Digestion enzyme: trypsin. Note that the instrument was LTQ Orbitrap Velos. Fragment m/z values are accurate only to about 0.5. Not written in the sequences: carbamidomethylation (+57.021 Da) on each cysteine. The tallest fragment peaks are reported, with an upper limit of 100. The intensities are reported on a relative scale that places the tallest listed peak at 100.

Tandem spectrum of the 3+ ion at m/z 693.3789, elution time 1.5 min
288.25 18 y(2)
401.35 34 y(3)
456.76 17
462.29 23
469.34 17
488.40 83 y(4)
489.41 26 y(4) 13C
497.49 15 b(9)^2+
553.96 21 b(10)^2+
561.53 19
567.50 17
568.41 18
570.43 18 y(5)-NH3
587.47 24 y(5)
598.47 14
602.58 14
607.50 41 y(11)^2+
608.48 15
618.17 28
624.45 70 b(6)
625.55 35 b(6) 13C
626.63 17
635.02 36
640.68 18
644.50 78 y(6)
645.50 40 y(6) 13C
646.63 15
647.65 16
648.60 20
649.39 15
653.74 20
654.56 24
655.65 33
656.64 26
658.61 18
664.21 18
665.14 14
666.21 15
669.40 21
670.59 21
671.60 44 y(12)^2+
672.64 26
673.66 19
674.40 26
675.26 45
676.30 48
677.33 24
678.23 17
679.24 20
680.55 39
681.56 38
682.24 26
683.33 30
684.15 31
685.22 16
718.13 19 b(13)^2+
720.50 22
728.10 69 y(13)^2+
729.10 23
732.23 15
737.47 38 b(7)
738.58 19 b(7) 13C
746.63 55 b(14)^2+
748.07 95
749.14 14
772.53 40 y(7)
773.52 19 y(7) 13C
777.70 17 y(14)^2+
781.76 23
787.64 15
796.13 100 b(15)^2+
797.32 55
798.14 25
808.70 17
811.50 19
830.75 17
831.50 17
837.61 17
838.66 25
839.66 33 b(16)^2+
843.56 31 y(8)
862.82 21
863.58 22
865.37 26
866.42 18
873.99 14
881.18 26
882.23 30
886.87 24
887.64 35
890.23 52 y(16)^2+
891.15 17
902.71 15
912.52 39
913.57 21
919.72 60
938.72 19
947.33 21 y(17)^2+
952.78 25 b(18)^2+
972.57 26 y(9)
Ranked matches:
- NANPQVLQQLEAQGVSILR (0.99)
Monoisotopic mass: 2077.1280 Da | Matched intensity: 39%